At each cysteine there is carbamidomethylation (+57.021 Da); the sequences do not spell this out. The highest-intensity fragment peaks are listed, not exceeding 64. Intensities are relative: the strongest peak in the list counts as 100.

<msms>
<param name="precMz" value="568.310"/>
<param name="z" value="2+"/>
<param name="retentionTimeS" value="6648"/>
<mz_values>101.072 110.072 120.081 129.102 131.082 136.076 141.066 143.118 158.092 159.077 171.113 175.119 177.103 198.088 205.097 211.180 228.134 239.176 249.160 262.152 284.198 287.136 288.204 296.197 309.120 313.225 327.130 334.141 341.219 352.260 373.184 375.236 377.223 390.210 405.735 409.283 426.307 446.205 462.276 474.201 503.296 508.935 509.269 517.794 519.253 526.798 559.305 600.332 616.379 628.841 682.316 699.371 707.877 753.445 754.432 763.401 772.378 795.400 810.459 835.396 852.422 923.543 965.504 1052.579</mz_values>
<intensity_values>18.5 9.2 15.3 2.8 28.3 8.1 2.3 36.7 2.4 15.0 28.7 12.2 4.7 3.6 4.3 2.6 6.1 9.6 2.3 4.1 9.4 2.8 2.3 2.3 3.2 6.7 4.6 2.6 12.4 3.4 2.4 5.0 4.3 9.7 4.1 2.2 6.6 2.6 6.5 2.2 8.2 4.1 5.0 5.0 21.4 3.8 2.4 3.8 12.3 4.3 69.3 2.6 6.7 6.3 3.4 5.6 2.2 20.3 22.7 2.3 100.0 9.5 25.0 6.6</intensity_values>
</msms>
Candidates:
1. GLLGLYEQSR: 99%
Modified residues: none | Calculated mass: 1134.6033 Da | Explained intensity: 59% | Bonds covered: 8 of 9 | Protein match: Mitogen-activated protein kinase kinase kinase kinase (LOC107055388, A0A8V0Y9Q1) | Protein's organism: Gallus gallus | Cleavage: one end was not made by the enzyme | Stretches of unproven order: G1-L2
Annotated peaks: 101.072 is imm Q, 136.076 is imm Y, 143.118 is a2, 158.092 is y1-NH3, 171.113 is b2, 175.119 is y1, 262.152 is y2, 284.198 is b3, 313.225 is a4, 341.219 is b4, 373.184 is y3-NH3, 390.210 is y3, 519.253 is y4, 559.305 is parent-H2O²⁺, 682.316 is y5, 795.400 is y6, 835.396 is y7-NH3, 852.422 is y7, 965.504 is y8

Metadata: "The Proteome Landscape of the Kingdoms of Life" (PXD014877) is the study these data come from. A survey of the proteomes of about 100 taxonomically diverse organisms from all kingdoms of life (bacteria, archaea, protists, fungi, plants, animals), measured with one standardized workflow using a microstructured chromatography column. Eukaryotic digests were split into 8 high-pH reversed-phase fractions, while prokaryotes were measured as single runs. The data are used to compare proteome composition across species and to train peptide property prediction. Protein cleavage by trypsin. The fragmentation method was HCD, and the measurements were made on Q Exactive.